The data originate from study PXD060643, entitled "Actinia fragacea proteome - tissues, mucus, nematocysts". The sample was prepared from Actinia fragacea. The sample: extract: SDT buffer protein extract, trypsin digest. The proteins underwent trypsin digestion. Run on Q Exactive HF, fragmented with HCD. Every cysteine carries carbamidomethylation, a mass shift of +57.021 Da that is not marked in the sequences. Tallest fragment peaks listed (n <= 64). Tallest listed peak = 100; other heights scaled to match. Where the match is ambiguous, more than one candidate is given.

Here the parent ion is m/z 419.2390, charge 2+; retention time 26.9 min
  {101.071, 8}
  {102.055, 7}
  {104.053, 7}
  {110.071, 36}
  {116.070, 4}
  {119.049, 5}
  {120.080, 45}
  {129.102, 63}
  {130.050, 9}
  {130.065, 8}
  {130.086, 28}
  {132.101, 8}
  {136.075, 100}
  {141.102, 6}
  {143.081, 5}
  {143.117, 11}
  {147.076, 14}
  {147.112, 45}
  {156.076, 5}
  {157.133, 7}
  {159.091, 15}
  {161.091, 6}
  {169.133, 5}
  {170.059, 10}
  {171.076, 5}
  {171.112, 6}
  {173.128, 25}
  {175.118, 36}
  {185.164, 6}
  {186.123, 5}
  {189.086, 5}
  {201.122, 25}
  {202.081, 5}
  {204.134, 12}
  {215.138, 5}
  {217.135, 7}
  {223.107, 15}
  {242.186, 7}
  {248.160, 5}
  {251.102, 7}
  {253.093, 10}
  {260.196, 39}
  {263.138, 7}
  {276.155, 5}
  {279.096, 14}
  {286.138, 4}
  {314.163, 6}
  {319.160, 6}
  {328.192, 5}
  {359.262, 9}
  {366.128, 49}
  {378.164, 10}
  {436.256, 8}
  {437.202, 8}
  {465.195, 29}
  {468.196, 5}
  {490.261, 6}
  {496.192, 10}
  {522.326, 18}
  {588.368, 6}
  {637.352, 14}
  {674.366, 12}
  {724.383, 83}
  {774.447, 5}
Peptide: ISDYVLK [secure]
Modifications: none
Calculated mass: 836.4644 Da
Precursor mass error: -1.1 ppm
Backbone bonds with an ion: 6 of 6
Source protein: LOW QUALITY PROTEIN: dynein beta chain, ciliary-like (LOC116291215, A0A6P8HER0)
Protein positions: 11-17
Residues whose order the peaks leave open: none
Fragment annotation:
- y1-H2O, 129.102
- y1-NH3, 130.086
- imm Y, 136.075
- y1, 147.112
- a2, 173.128
- b2, 201.122
- y2-H2O, 242.186
- y2, 260.196
- y3, 359.262
- int SDY, 366.128
- int DYV, 378.164
- int SDYV, 465.195
- y4, 522.326
- y5, 637.352
- y6, 724.383